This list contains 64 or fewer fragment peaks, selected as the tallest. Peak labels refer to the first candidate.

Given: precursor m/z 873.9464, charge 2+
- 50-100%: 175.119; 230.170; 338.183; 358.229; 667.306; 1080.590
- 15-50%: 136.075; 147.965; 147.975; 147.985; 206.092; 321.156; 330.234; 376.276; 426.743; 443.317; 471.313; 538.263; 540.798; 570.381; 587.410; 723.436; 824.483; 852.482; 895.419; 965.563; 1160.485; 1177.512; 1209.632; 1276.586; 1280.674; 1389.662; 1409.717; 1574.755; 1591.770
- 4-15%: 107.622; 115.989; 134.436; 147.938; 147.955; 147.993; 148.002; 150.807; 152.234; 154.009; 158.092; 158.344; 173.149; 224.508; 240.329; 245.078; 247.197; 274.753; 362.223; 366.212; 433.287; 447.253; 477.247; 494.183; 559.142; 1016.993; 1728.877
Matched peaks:
230.170 → intact tag
667.306 → y5
338.183 → y2
358.229 → b1
1080.590 → b7
175.119 → y1
330.234 → a1
471.313 → b2
570.381 → b3
1389.662 → y11
538.263 → y4
723.436 → b4
1209.632 → b8
321.156 → y2-NH3
136.075 → immonium Y
852.482 → b5
1160.485 → y9-NH3
895.419 → y7
1276.586 → y10
540.798 → b7^2+
824.483 → a5
1177.512 → y9
1280.674 → b9
965.563 → b6
1409.717 → b10
443.317 → a2
366.212 → int. LVH(ox)
158.092 → y1-NH3
245.078 → int. DE
Proposed peptides:
#1 (tmt)-QLVH(ox)ELDEAEYR	probable
Mods: a TMT 6/10/11-plex tag on the N-terminus and oxidation on H4
Calculated mass: 1745.8787 Da
Precursor error: -0.3 ppm
Cleavages seen: 11 of 11
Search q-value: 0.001
Order taken from the database: none

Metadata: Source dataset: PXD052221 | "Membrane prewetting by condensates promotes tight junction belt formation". Sample: Canis lupus familiaris. The sample: strain: MDCK-II. Digested with trypsin. The mass spectrometer was Orbitrap Fusion Lumos.